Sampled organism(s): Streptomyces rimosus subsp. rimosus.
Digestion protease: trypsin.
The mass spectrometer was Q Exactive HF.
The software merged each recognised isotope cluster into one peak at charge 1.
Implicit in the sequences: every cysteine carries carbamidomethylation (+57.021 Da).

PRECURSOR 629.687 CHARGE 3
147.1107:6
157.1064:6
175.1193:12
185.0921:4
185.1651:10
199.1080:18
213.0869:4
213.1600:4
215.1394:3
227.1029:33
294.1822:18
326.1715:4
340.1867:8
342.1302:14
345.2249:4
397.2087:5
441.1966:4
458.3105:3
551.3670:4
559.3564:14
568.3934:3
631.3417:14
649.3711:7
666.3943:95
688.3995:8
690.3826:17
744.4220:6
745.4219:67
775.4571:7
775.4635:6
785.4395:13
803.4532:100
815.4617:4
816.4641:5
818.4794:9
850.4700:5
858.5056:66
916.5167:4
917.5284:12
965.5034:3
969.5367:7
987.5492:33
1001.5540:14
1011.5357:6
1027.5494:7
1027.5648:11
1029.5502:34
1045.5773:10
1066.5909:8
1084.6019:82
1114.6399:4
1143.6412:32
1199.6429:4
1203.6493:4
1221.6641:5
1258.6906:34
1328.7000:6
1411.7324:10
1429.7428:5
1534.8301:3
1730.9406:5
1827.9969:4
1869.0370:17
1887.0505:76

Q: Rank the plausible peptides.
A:
1) RPVVVDHPELGETIAVR (prob. 0.99)

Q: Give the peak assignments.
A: 175.1193 y1, 199.1080 internal PE-CO, 215.1394 internal TI, 227.1029 internal PE, 340.1867 internal PEL, 345.2249 y3, 397.2087 internal PELG, 458.3105 y4, 551.3670 b5, 559.3564 y5, 649.3711 b6-NH3, 666.3943 b6, 688.3995 y6, 745.4219 y7, 775.4571 a7, 785.4395 b7-H2O, 803.4532 b7, 858.5056 y8, 969.5367 y9-H2O, 987.5492 y9, 1001.5540 a9, 1011.5357 b9-H2O, 1029.5502 b9, 1066.5909 y10-H2O, 1084.6019 y10, 1203.6493 y11-H2O, 1221.6641 y11, 1328.7000 b12, 1411.7324 b13-H2O, 1429.7428 b13, 1534.8301 y14, 1730.9406 y16, 1887.0505 p

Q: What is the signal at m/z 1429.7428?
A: The peak at m/z 1429.7428 is the ion b13, which here means the first 13 residues (RPVVVDHPELGET), charge 1+.

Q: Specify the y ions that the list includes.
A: y1, y3, y4, y5, y6, y7, y8, y9, y10, y11, y14 and y16.

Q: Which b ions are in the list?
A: b5, b6, b7, b9, b12 and b13.